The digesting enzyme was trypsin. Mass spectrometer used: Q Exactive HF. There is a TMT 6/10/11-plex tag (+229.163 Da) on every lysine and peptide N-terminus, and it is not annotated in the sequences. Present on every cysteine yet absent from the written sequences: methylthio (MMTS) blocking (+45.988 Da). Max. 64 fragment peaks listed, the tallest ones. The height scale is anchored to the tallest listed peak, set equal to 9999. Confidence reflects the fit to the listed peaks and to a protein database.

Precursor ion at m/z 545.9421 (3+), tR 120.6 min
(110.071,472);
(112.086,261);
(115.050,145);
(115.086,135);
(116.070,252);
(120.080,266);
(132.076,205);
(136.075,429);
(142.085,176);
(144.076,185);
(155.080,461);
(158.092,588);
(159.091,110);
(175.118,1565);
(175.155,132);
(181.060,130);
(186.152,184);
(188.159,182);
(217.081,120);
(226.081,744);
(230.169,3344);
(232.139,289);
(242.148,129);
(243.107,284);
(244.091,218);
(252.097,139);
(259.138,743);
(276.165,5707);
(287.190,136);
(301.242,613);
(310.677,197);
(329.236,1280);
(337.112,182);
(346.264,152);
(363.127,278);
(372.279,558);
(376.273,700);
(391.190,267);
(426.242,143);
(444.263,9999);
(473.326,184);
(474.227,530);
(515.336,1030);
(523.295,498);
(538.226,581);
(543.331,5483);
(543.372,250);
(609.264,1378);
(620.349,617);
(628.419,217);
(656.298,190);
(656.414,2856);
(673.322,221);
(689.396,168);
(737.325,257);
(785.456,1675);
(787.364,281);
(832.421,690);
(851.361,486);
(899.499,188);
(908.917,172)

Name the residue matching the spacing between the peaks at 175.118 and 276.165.
Difference 101.047, in line with threonine (T) (residue mass 101.048).

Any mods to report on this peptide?
Yes, the peptide has oxidation on M9.

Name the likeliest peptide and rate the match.
VDVLENQAM[Oxidation]DTR (secure)

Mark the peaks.
Imm-R-NH3 112.09, y1-NH3 158.09, y1 175.12, int. DT 217.08, int. EN-H2O 226.08, intact tag 230.17, int. NQ 243.11, int. EN 244.09, y2-NH3 259.14, y2 276.17, a1 301.24, b1 329.24, y3 391.19, b2 444.26, y4-CH4SO 474.23, a3 515.34, y4 538.23, b3 543.33, y5 609.26, a4 628.42, b4 656.41, y6-CH4SO 673.32, y6 737.33, b5 785.46, y7-CH4SO 787.36, y7 851.36, b6 899.50

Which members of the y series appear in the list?
y1, y2, y3, y4, y5, y6 and y7.

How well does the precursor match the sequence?
A theoretical m/z of 545.9452 puts the error at -5.6 ppm.

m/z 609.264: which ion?
m/z 609.264 = y5; the last 5 residues (AMDTR), charge 1+.